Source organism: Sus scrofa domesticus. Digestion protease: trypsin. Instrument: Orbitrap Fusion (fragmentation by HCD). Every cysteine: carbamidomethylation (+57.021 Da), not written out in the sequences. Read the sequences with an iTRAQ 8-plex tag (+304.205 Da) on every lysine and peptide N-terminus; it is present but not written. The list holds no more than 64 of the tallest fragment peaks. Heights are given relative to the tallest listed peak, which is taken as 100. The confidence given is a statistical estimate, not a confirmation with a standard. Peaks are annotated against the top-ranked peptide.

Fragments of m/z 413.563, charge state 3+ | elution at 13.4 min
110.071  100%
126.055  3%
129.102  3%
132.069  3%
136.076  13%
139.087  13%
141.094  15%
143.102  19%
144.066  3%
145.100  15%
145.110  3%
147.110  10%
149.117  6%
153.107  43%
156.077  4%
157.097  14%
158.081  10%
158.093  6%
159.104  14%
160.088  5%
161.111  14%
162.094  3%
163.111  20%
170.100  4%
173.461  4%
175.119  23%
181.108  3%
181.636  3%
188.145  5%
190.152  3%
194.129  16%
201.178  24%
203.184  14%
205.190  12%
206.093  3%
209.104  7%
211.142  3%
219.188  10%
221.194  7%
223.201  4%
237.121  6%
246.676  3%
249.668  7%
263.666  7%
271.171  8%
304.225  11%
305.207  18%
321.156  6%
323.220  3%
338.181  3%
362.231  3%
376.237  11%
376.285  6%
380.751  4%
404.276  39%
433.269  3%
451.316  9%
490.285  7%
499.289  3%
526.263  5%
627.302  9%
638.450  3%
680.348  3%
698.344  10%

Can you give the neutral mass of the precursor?
The neutral mass is 1237.667 Da, from (m/z − 1.00728) × 3.

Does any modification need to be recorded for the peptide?
No, nothing to report.

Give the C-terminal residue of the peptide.
Residue: arginine (R).

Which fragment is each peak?
y1 at 175.119, y2 at 338.181, y4 at 526.263, y5 at 627.302, y6 at 698.344, b1 at 404.276, b2^2+ at 271.171, y1-17 at 158.093, y2-17 at 321.156, y6-18 at 680.348, a1 at 376.285, immonium H at 110.071, immonium Y at 136.076

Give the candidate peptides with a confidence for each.
VHATSTYR - firm, 99%